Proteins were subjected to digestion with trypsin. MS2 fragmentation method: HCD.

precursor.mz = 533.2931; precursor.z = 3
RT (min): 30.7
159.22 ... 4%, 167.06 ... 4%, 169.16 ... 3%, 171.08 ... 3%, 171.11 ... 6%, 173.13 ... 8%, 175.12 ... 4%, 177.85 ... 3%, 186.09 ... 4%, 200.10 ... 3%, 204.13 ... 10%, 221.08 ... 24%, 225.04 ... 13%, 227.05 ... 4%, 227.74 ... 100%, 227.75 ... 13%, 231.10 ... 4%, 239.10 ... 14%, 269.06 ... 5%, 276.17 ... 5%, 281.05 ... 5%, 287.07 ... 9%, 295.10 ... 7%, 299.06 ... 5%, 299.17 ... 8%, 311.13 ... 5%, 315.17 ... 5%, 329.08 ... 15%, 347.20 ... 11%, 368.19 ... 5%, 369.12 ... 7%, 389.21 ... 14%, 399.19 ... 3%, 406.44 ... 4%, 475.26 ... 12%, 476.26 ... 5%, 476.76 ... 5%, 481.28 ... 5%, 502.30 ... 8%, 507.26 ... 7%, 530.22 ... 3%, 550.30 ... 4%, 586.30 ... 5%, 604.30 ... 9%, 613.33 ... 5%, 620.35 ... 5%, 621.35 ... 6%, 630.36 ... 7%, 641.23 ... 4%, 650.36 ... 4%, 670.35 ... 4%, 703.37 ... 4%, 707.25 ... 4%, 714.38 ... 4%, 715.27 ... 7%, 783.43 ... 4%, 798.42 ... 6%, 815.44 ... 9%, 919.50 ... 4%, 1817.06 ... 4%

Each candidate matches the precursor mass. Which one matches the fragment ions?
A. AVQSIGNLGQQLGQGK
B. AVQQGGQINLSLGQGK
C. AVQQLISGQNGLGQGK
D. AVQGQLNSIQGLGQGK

Selected: A, AVQSIGNLGQQLGQGK. b and y ions matched to peaks: 12 for A, 7 for B, 7 for C and 8 for D.

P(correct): 99%
Interpreted peaks: 171.11 = b2, 204.13 = y2, 299.17 = b3, 315.17 = y3-NH3, 368.19 = b4-H2O, 389.21 = y4, 481.28 = b5-H2O, 502.30 = y5, 550.30 = y11(2+), 613.33 = y6-NH3, 630.36 = y6, 650.36 = y13(2+), 670.35 = b7, 714.38 = y14(2+), 783.43 = b8, 815.44 = y8